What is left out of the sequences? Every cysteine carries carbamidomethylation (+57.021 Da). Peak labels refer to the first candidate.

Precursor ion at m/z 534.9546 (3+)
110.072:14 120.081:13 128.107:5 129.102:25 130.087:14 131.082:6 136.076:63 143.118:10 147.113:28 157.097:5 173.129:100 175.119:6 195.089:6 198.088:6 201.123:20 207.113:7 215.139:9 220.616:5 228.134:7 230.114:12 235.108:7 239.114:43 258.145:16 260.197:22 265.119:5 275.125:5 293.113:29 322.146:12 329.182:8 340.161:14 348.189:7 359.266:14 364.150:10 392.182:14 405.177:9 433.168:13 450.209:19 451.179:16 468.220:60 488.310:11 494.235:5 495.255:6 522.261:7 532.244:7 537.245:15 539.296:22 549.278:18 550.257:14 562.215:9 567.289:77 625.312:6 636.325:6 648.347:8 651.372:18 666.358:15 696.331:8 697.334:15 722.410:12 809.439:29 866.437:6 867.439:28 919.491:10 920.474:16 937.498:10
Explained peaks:
| m/z | ion |
|---|---|
| 147.113 | y1 |
| 260.197 | y2 |
| 359.266 | y3 |
| 488.310 | y4 |
| 651.372 | y5 |
| 722.410 | y6 |
| 809.439 | y7 |
| 937.498 | y8 |
| 239.114 | b2 |
| 340.161 | b3 |
| 468.220 | b4 |
| 567.289 | b5 |
| 666.358 | b6 |
| 129.102 | y1-H2O |
| 130.087 | y1-NH3 |
| 919.491 | y8-H2O |
| 920.474 | y8-NH3 |
| 450.209 | b4-H2O |
| 549.278 | b5-H2O |
| 550.257 | b5-NH3 |
| 648.347 | b6-H2O |
| 539.296 | a5 |
| 207.113 | AY-CO internal |
| 228.134 | QV internal |
| 230.114 | TQ internal |
| 235.108 | AY internal |
| 265.119 | YE-CO internal |
| 293.113 | YE internal |
| 329.182 | TQV internal |
| 364.150 | AYE internal |
| 392.182 | YEV internal |
| 451.179 | SAYE internal |
| 110.072 | imm H |
| 136.076 | imm Y |
Peptide call: THTQVVQSAYEVIK (near certain)
PTMs: none
Chemical formula: C71H115N19O23
Error: +0.4 ppm
Precursor neutral mass: 1601.842 Da
Termini: one end was not made by the enzyme

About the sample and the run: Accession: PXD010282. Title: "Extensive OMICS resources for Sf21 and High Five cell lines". The study covers Spodoptera frugiperda and Trichoplusia ni. Conditions of this sample: strain: Sf21; material: cells; extract: tryptic peptides, high pH reversed-phase prefractionated; method: MaxQuant Andromeda peak list, HCD FTMS. The protein sample was treated with trypsin for digestion. Peaks come from MaxQuant's processed lists, in which most multiply charged fragments are given as 1+.